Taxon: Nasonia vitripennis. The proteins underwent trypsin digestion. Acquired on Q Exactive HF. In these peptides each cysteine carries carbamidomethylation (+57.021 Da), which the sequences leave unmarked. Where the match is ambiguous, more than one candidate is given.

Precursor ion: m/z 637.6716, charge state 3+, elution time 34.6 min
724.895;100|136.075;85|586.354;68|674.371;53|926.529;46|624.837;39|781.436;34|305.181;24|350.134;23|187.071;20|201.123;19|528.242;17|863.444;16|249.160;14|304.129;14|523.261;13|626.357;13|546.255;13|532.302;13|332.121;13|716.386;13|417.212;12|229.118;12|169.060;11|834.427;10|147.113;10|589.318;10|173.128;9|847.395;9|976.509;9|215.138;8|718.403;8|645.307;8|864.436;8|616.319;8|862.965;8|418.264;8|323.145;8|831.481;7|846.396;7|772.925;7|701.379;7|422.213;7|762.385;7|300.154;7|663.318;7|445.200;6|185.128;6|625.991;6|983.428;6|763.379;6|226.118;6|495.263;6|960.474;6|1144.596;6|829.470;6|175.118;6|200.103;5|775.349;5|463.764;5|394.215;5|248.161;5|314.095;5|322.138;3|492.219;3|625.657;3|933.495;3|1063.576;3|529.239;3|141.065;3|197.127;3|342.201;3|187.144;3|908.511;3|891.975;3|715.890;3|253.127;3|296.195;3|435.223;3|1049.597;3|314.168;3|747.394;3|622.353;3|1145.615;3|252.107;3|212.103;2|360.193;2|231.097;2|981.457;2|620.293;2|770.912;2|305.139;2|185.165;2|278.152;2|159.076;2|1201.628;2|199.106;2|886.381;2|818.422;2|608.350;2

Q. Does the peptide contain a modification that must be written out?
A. None to report.

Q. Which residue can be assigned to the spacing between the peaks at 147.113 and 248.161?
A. Taking the difference yields 101.048, in agreement with threonine (T), residue mass 101.048.

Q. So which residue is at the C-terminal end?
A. The residue is lysine (K).

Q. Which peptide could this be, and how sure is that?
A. EGYLTVANHPKDPAIGTK
Probability correct: 0.99

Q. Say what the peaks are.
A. [(724.895, "y14^2"), (136.075, "Imm-Y"), (586.354, "y6"), (674.371, "y13^2"), (926.529, "y9"), (624.837, "y12^2"), (781.436, "y15^2"), (305.181, "y3"), (350.134, "b3"), (187.071, "b2"), (201.123, "y4-NH3^2"), (546.255, "b5-H2O"), (532.302, "y10^2"), (332.121, "b3-H2O"), (716.386, "y14-NH3^2"), (169.060, "b2-H2O"), (147.113, "y1"), (589.318, "y11^2"), (215.138, "internal LT"), (616.319, "y12-NH3^2"), (862.965, "y16^2"), (418.264, "y4"), (323.145, "internal ANH"), (772.925, "y15-NH3^2"), (701.379, "y7"), (422.213, "internal VANH"), (185.128, "internal AI"), (829.470, "y8"), (463.764, "y9^2"), (248.161, "y2"), (322.138, "a3"), (197.127, "internal LT-H2O"), (187.144, "internal LT-CO"), (908.511, "y9-H2O"), (715.890, "y14-H2O^2"), (435.223, "internal GYLT"), (622.353, "internal PKDPAI"), (252.107, "internal NH"), (159.076, "a2")]